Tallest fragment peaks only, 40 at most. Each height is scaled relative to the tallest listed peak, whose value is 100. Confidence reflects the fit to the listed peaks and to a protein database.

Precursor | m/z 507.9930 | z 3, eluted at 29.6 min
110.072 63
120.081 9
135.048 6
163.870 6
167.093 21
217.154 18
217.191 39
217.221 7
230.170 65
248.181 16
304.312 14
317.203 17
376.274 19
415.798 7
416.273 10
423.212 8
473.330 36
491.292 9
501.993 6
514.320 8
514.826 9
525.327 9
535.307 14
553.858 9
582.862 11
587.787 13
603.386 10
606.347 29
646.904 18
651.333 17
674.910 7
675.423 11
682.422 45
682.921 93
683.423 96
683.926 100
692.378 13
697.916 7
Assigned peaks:
m/z 376.274: y1
m/z 473.330: y2
m/z 415.798: y3++
m/z 553.858: y5++
m/z 603.386: y6++
m/z 317.203: b1
m/z 416.273: b2
m/z 692.378: b4
m/z 525.327: b5++
m/z 501.993: precursor-H2O+++
m/z 120.081: imm(F)
m/z 230.170: tag ion
Best hit: (tmt)-SVFEK(tmt)PK(tmt)
ID confidence: 99%
Chemical formula: C63[13C]12H123N12[15N]3O17
Bonds covered: 5 of 6
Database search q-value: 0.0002
Source protein: T-cell immunomodulatory protein (Itfg1, Q8R4E1)
Position in protein: 246-252
Neutral mass: 1520.957 Da

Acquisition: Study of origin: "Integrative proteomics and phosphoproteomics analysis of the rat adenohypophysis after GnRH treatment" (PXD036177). Sample source (organism): Rattus norvegicus. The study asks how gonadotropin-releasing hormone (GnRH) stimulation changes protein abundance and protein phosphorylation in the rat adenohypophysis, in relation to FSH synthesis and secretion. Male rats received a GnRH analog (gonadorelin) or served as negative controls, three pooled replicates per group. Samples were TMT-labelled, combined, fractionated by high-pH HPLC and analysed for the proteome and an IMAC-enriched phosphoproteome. Sample conditions: material: adenohypophysis; multiplexed conditions: negative control and GnRH (gonadorelin) treated. Cleaved with trypsin. Instrument: Q Exactive HF (fragmentation by HCD).